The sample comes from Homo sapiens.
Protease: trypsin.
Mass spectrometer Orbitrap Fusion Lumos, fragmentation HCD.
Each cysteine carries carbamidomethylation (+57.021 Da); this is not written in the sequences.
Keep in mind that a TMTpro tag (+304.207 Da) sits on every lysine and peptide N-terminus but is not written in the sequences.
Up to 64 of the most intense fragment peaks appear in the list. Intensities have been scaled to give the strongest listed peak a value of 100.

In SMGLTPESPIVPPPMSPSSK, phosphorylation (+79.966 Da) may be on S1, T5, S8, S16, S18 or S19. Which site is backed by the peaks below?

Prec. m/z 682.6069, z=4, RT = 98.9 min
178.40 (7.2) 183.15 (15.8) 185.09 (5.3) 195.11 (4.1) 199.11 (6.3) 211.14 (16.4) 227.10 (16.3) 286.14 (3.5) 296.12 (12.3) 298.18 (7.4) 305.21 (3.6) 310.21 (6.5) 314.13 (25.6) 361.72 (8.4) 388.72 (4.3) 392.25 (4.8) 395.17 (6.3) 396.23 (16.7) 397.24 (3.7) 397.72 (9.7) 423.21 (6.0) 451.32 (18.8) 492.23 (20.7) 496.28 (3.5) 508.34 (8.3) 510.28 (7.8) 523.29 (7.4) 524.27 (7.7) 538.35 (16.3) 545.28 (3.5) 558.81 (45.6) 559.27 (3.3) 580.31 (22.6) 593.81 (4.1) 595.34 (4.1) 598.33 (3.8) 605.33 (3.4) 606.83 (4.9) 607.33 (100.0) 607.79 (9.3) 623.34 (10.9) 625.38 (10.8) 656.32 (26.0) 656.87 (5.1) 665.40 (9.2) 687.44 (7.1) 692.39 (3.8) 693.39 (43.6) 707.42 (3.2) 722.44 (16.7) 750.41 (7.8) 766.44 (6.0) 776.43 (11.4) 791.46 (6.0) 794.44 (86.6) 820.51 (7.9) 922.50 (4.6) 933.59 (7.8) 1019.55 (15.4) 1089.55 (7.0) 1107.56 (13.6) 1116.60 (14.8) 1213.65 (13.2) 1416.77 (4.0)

Site assignment: S16 (SMGLTPESPIVPPPMS(ph)PSSK). For y4 2+ at 361.72, y3 at 625.38 and y4 at 722.44, S16 gives a match and placement on S18 gives none. Ion(s) y2 at 538.35, y3 at 625.38 and y4 at 722.44: match for S16, no match for S19. The signal assigned to y8 2+ at 607.79, y9 2+ at 656.32 and b8 at 1107.56 is compatible with S16 and not with S8.

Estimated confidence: almost certain
Peak assignments: [(607.33, "y9-H3PO4 2+"), (794.44, "b5"), (558.81, "y8-H3PO4 2+"), (693.39, "b4"), (656.32, "y9 2+"), (314.13, "int PES"), (580.31, "b3"), (451.32, "y1"), (722.44, "y4"), (396.23, "y5-H3PO4 2+"), (211.14, "int PI"), (538.35, "y2"), (227.10, "int PE"), (183.15, "int PI-CO"), (1019.55, "y7-H3PO4"), (1116.60, "y8-H3PO4"), (1107.56, "b8"), (1213.65, "y9-H3PO4"), (296.12, "int PES-H2O"), (776.43, "b5-H2O"), (623.34, "int PESPIV"), (625.38, "y3"), (607.79, "y8 2+"), (665.40, "a4"), (361.72, "y4 2+"), (510.28, "y7-H3PO4 2+"), (524.27, "int PESPI"), (523.29, "b2"), (298.18, "int SPI"), (1089.55, "b8-H2O"), (310.21, "int PIV"), (199.11, "int TP"), (423.21, "int PPPM"), (766.44, "a5"), (791.46, "y5-H3PO4"), (185.09, "int SP"), (656.87, "y10-H3PO4 2+"), (392.25, "b1"), (922.50, "y6-H3PO4"), (195.11, "int PP"), (1416.77, "b11"), (397.24, "int SPIV"), (305.21, "cleaved tag"), (559.27, "y7 2+")]